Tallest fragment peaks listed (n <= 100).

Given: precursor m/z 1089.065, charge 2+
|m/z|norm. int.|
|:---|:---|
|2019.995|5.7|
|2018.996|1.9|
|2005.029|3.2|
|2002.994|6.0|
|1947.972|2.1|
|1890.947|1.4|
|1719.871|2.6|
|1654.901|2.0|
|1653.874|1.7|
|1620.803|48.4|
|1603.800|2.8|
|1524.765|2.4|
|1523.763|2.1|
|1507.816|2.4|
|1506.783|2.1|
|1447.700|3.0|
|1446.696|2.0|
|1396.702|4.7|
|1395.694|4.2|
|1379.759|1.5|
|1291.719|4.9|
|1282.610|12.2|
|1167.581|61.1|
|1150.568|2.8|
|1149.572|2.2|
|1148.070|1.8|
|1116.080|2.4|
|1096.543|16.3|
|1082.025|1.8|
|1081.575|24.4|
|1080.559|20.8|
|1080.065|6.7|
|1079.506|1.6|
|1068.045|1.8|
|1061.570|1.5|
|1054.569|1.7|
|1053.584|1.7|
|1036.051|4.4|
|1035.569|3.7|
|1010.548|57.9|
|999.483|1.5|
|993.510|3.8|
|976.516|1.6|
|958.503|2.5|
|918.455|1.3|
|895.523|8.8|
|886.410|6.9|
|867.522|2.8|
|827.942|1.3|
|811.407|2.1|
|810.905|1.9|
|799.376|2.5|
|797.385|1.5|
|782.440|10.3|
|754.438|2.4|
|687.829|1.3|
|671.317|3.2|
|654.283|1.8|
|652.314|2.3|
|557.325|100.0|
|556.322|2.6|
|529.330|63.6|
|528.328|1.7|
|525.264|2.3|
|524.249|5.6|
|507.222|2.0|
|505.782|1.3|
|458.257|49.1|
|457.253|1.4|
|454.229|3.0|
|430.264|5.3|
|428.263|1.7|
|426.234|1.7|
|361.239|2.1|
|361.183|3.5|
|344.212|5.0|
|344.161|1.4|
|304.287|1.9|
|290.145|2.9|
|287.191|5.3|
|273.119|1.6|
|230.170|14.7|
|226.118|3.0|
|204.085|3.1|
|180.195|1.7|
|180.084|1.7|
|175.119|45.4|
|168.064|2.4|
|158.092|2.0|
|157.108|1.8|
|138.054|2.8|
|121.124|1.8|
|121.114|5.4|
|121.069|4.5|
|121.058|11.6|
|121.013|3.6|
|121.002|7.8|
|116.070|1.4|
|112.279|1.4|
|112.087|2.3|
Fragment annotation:
- 175.119: y1 +R
- 290.145: y2 +D
- 361.183: y3 +A
- 524.249: y4 +Y
- 671.317: y5 +F
- 799.376: y6 +Q
- 886.410: y7 +S
- 999.483: y8 +I
- 1096.543: y9 +P
- 1167.581: y10 +A
- 1282.610: y11 +D
- 1395.694: y12 +L
- 1523.763: y13 +Q
- 1620.803: y14 +P
- 810.905: y14^2
- 1719.871: y15 +V
- 1890.947: y17 +GN
- 287.191: b1 +(tmt)-G
- 344.212: b2 +G
- 458.257: b3 +N
- 557.325: b4 +V
- 782.440: b6 +PQ
- 895.523: b7 +L
- 1010.548: b8 +D
- 1081.575: b9 +A
- 1291.719: b11 +PI
- 1653.874: b14 +SQF
- 2002.994: b17 +YAD
- 157.108: y1-H2O
- 158.092: y1-NH3
- 273.119: y2-NH3
- 344.161: y3-NH3
- 507.222: y4-NH3
- 654.283: y5-NH3
- 1079.506: y9-NH3
- 1149.572: y10-H2O
- 1150.568: y10-NH3
- 993.510: b8-NH3
- 430.264: a3
- 529.330: a4
- 754.438: a6
- 867.522: a7
- 1053.584: a9
- 1080.065: prec-H2O^2
- 1080.559: prec-NH3^2
- 226.118: int. PQ
- 426.234: int. PISQ
- 454.229: int. PQLD
- 525.264: int. PQLDA
- 112.087: imm R-NH3
- 230.170: tag ion
- 811.407: y14^2+i
- 1396.702: y12+i
- 1524.765: y13+i
Potential peptides:
1. (tmt)-GGNVPQLDAPISQFYADR 0.99
Molecular formula: C94[13C]4H150N25[15N]O30 | Share of listed intensity explained: 84% | Bond coverage: 17 of 17 | Protein match: Calcium dependent secretion activator (Cadps, A0A8I6B2G7) | Position in protein: 640-657 | Precursor neutral mass: 2176.115 Da | Stretches of unproven order: none

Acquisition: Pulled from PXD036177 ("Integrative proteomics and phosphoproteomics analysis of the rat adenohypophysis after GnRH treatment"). In terms of species, the sample is from Rattus norvegicus. Sample details: material: adenohypophysis; multiplexed conditions: negative control and GnRH (gonadorelin) treated. The protease here was trypsin. Spectra were acquired by HCD fragmentation; the instrument was Q Exactive HF.